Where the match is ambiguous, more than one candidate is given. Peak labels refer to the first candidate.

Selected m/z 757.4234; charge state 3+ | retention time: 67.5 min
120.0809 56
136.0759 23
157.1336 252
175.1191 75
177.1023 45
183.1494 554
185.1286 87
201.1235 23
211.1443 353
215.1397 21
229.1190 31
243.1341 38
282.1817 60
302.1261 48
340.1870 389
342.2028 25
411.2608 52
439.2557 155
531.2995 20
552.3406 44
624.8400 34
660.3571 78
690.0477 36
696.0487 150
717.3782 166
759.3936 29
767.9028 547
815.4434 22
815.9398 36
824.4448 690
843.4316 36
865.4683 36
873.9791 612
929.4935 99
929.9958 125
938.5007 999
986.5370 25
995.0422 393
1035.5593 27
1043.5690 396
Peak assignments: 120.0809 immonium F, 157.1336 a2, 175.1191 y1, 183.1494 internal-LP-CO, 185.1286 b2, 201.1235 internal-IS, 211.1443 internal-LP, 215.1397 internal-IT, 229.1190 internal-EV, 243.1341 internal-LE, 282.1817 b3, 340.1870 internal-PLE, 342.2028 internal-LEV, 439.2557 internal-PLEV, 531.2995 y4, 552.3406 internal-PLEVI, 624.8400 y10(2+), 660.3571 y11(2+), 696.0487 y18(3+), 717.3782 y12(2+), 759.3936 y13-NH3(2+), 767.9028 y13(2+), 815.4434 y14-H2O(2+), 815.9398 y14-H2O(2+) iso1, 824.4448 y14(2+), 843.4316 y7-NH3, 865.4683 y15-NH3(2+), 873.9791 y15(2+), 929.4935 y16-H2O(2+), 929.9958 y16-NH3(2+), 938.5007 y16(2+), 986.5370 y17-NH3(2+), 995.0422 y17(2+), 1043.5690 y18(2+)
Match: ALPLEVITNAFQISLEEARR [50%]; or ALPLEVLTNAFQISLEEARR [50%]

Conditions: Experimental condition: organism: Brassica napus; material: rapeseed protein isolate; extract: alkaline extraction, acid precipitation, soluble at pH 7.2, ultrafiltration 3 kDa. Enzymatic digestion was performed using trypsin. Fragmentation by HCD; spectra measured on Orbitrap Exploris 480.